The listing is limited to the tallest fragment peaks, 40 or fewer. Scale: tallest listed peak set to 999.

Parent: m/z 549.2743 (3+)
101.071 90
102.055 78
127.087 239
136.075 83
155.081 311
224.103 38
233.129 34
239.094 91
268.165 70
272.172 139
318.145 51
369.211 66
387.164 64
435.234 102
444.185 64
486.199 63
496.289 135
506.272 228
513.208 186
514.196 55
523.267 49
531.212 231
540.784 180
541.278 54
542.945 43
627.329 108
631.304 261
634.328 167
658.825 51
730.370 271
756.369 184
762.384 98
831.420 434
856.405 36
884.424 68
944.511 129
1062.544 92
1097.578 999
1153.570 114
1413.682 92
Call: RPLEMEQQQAYRP
Reliability: firm
Formula: C70H112N22O22S; Mass error: -1.9 ppm; Bond coverage: 8 of 12; Taxon: Homo sapiens; Measured neutral mass: 1644.801 Da; Residues whose order the peaks leave open: R1-E4, R12-P13
Annotated peaks: 101.071 [Imm-Q] | 102.055 [Imm-E] | 136.075 [Imm-Y] | 272.172 [y2] | 435.234 [y3] | 496.289 [b4] | 506.272 [y4] | 627.329 [b5] | 634.328 [y5] | 756.369 [b6] | 762.384 [y6] | 884.424 [b7]

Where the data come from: Source organism: Homo sapiens. The sample: strain: HEK293; material: nuclear extract; extract: biotinylated RNA oligonucleotide pull-down. Proteolytic enzyme: trypsin. Measurements were performed with Q Exactive as the instrument. Fragment m/z values are singly charged equivalents where a charge could be assigned, and as recorded otherwise.